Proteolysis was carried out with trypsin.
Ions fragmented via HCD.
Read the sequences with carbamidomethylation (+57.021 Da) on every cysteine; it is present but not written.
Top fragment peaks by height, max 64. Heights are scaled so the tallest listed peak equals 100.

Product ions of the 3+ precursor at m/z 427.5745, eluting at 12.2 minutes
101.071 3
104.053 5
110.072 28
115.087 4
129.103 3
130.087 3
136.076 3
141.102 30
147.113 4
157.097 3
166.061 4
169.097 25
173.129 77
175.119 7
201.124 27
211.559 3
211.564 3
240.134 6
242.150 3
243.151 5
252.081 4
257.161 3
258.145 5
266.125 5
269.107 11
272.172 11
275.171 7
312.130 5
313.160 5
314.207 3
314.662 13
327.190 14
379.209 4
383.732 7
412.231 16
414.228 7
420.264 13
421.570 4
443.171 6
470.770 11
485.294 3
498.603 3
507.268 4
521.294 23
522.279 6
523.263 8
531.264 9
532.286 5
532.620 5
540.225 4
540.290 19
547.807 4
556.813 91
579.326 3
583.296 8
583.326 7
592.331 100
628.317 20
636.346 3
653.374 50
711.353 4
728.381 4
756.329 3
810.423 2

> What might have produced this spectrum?
PAATLVNEGRPR (0.99)

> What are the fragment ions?
y1+ = 175.119, y2+ = 272.172, y4+ = 485.294, y4++ = 243.151, y6+ = 728.381, y7++ = 414.228, y8++ = 470.770, y9++ = 521.294, y10++ = 556.813, y11++ = 592.331, b2+ = 169.097, b3+ = 240.134, y6-NH3+ = 711.353, y7-NH3+ = 810.423, y10-H2O++ = 547.807, y11-H2O++ = 583.326, a2+ = 141.102, p-H2O+++ = 421.570, internal TLV = 314.207

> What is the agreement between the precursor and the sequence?
m/z calculated: 427.5738. Resulting error: +1.5 ppm.

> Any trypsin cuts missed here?
Zero missed sites.

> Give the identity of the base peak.
It is y11++ at m/z 592.331: the last 11 residues (AATLVNEGRPR), charge 2+.

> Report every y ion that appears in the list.
y1, y2, y4, y6, y7, y8, y9, y10 and y11.